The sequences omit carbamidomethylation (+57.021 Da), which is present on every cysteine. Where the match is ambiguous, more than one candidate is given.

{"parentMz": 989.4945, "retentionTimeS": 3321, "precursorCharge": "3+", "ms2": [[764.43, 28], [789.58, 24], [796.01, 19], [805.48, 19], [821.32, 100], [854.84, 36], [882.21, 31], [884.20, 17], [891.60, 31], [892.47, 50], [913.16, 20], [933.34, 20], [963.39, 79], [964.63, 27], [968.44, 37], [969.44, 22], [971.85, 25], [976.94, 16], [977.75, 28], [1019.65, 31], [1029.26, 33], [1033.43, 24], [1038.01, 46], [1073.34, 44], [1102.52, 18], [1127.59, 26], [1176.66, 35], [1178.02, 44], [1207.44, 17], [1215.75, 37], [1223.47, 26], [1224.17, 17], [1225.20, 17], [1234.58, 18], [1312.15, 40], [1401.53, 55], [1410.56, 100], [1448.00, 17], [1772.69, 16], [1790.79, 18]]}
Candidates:
#1 AALNEITSTLSNTMTEINVAAGQVDM(+15.99)GAK, probability 90%
Molecular formula: C122H208N34O47S2
Monoisotopic mass: 2965.4373 Da
Intensity explained: 58%
Source protein: HAMP domain-containing protein (FXB42_10060, A0A5D0WLL8)
Position in protein: 652-680
Organism: Acetobacterium wieringae
Precursor neutral mass: 2965.462 Da
Order not shown by the fragments: A1-E5, S8-T9, N12-I17, N18-V19, Q23-A28
Peak assignments: 764.43 y7, 821.32 y8, 892.47 y9, 933.34 y18^2+, 963.39 y10, 976.94 y19^2+, 1029.26 b20-H2O^2+, 1033.43 y20^2+, 1038.01 b20^2+, 1073.34 b21^2+, 1102.52 b22^2+, 1127.59 y22^2+, 1176.66 y12, 1178.02 y23^2+, 1215.75 b12 or b24^2+, 1234.58 y24^2+, 1410.56 b28^2+, 1448.00 b14 or y28^2+, 1790.79 b17

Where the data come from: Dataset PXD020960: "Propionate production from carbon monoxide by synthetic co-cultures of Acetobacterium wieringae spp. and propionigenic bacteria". The study's record names Acetobacterium wieringae and Anaerotignum neopropionicum DSM 3847. Experimental condition: strain: Acetobacterium wieringae strain JM + Anaerotignum neopropionicum DSM 3847; material: cell pellet; treatment: carbon monoxide with 20 mM acetate; medium: basal medium with 1 mM formate, 0.1 g/L yeast extract, 20 mM acetate, CO/N2/CO2 (50:30:20) headspace; time: day 4; extract: SDS lysate, in-gel trypsin digest; fraction: gel slice 1. The protease here was trypsin. The peptide ions were fragmented by CID; the mass spectrometer was LTQ Orbitrap. Fragment m/z values are accurate only to about 0.5.